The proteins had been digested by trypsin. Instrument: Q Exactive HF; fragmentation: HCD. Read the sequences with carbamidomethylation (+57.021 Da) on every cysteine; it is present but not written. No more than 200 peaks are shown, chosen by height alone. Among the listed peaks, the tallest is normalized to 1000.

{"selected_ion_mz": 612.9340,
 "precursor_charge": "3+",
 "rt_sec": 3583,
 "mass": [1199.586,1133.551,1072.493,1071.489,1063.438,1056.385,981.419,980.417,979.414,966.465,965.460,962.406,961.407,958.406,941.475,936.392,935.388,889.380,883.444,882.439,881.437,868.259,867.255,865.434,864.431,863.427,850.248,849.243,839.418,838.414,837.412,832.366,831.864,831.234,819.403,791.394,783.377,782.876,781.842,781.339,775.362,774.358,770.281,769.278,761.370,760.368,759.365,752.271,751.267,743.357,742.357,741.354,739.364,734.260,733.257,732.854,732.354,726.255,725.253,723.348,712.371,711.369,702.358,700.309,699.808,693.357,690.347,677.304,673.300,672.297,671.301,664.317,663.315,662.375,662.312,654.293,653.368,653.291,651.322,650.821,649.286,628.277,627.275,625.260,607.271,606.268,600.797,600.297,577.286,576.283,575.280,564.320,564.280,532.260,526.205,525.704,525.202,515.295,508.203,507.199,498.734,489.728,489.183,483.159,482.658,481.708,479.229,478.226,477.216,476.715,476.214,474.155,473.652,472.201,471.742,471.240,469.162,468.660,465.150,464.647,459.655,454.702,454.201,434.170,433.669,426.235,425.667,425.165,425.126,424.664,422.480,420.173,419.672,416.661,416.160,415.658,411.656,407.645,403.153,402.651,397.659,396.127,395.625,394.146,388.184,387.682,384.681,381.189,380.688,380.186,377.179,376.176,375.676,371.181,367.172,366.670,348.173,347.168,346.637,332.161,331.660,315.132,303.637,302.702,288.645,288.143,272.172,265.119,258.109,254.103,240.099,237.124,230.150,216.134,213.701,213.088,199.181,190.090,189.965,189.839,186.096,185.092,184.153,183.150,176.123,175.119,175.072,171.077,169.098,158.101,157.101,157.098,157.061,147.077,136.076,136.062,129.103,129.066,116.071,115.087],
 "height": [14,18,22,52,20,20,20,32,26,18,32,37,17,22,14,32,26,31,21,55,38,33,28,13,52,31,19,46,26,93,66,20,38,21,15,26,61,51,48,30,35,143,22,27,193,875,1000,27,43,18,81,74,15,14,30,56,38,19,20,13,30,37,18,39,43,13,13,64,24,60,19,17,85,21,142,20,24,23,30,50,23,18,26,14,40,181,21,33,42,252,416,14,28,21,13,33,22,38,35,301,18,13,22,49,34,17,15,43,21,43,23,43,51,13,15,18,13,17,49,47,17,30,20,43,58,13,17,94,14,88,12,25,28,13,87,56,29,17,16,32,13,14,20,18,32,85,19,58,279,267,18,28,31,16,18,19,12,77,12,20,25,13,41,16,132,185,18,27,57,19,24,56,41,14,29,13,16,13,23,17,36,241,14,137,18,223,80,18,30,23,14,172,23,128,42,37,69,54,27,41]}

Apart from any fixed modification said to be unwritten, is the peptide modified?
Yes - phosphorylation on S8.

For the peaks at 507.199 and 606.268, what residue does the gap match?
Observed 99.069, residue mass 99.068, matched to valine (V).

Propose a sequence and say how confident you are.
SSTYTKLS[Phospho]DPAVCGDR
Confidence in the match: 0.99
Not ruled out: none found

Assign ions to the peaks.
y1 175.119; y3 347.168; y4 507.199; y4^2 254.103; y5 606.268; y5^2 303.637; y6 677.304; y7 774.358; y7^2 387.682; y8 889.380; y9 1056.385; y11^2 649.286; y12^2 699.808; y13^2 781.339; y14^2 831.864; b2 175.072; b9 1063.438; y9-H3PO4 958.406; y10-H3PO4 1071.489; y11-H3PO4 1199.586; y11-H3PO4^2 600.297; y12-H3PO4^2 650.821; y13-H3PO4^2 732.354; y14-H3PO4^2 782.876; b2-H2O 157.061; b3-H2O 258.109; b9-H3PO4 965.460; b11-H3PO4 1133.551; a2 147.077; Imm-Y 136.076; y1 isotope 176.123; y3 isotope 348.173; y7^2 isotope 388.184; y4 isotope 508.203; y11-H3PO4^2 isotope 600.797; y5 isotope 607.271; y12-H3PO4^2 isotope 651.322; y12^2 isotope 700.309; y13-H3PO4^2 isotope 732.854; y7 isotope 775.362; y13^2 isotope 781.842; y14-H3PO4^2 isotope 783.377; y14^2 isotope 832.366; b9-H3PO4 isotope 966.465; y10-H3PO4 isotope 1072.493

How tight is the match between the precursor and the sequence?
Calculated m/z: 612.9326; error: +2.2 ppm.

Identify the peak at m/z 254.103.
The peak at m/z 254.103 belongs to y4^2, i.e. the last 4 residues (CGDR), charge 2+.

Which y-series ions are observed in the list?
y1, y3, y4, y5, y6, y7, y8, y9, y11, y12, y13 and y14.